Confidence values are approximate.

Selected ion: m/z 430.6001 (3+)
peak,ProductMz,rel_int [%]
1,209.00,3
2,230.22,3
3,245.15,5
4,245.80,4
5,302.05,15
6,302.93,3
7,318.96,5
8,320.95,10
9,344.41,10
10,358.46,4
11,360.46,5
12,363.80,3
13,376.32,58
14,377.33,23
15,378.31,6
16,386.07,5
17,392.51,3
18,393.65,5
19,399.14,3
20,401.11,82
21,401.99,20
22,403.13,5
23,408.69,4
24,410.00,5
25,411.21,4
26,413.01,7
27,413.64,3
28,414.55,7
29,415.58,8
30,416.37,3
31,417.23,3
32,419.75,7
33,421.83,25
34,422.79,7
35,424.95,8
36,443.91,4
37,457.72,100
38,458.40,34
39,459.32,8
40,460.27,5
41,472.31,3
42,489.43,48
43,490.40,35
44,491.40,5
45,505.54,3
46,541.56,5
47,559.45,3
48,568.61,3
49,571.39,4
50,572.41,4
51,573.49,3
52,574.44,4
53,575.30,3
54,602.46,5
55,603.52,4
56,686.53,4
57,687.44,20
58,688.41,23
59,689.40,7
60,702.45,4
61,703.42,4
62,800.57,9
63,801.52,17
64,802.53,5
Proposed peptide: (tmt)-M(ox)LPDVLK(tmt) - 0.80
Observed mass: 1288.778 Da
Annotation:
376.32 y1
489.43 y2
800.57 y5
702.45 b4
801.52 b5
559.45 a3
401.11 y5(2+) or b5(2+)
457.72 b6(2+) or y6(2+)
802.53 b5 iso1

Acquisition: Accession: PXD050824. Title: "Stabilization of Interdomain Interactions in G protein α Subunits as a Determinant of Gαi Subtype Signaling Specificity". The biological material was derived from Homo sapiens. The enzyme used for digestion was trypsin. The instrument was Orbitrap Fusion, and the fragmentation method was CID. Fragment tolerance: 0.5 m/z.